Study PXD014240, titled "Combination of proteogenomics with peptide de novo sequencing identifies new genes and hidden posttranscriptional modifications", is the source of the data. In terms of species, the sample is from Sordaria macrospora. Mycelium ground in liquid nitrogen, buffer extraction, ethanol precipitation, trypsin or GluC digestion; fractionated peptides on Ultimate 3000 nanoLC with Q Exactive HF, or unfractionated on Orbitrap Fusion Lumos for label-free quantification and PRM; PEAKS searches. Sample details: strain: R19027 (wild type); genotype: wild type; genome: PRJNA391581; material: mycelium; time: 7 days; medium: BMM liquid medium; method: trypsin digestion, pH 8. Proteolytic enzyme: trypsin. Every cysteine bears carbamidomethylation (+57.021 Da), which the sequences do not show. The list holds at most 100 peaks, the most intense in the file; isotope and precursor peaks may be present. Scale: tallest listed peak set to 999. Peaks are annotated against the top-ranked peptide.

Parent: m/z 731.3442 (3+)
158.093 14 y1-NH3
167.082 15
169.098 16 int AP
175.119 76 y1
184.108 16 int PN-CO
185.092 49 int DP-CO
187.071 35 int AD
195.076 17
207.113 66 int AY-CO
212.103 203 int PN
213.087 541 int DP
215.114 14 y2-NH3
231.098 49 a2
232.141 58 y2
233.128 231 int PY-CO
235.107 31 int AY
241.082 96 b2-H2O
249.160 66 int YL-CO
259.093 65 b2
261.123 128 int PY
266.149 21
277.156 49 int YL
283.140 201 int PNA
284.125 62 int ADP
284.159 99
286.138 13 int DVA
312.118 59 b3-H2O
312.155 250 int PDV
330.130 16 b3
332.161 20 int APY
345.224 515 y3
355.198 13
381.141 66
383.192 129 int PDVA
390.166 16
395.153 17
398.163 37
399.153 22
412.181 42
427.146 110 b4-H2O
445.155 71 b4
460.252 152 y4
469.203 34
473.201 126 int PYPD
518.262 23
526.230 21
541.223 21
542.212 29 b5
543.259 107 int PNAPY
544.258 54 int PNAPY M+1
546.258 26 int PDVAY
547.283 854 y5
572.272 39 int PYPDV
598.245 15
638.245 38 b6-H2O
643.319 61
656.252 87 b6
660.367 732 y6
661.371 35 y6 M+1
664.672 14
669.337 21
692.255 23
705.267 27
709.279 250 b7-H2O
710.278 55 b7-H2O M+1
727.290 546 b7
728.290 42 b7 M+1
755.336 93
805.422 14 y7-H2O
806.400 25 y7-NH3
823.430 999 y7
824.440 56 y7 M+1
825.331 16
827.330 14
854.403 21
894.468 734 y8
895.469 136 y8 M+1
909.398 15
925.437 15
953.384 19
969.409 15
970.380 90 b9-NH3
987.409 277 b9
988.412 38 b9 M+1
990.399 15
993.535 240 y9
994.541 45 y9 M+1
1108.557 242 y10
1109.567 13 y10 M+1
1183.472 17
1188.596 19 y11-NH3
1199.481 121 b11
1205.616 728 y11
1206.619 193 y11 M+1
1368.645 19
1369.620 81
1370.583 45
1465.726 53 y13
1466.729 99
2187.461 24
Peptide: EEADPNAPYPDVAYLSDLGR (prob. 0.99)
PTMs: none
Elemental formula: C96H142N24O35
Matched intensity: 90%
Bond coverage: 17 of 19
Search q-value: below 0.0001
Source protein: Glutamine synthetase (SMACR_05987, A0A8S8ZW67)
Position in protein: 271-290
Taxon: Sordaria macrospora
Order not shown by the fragments: P8-Y9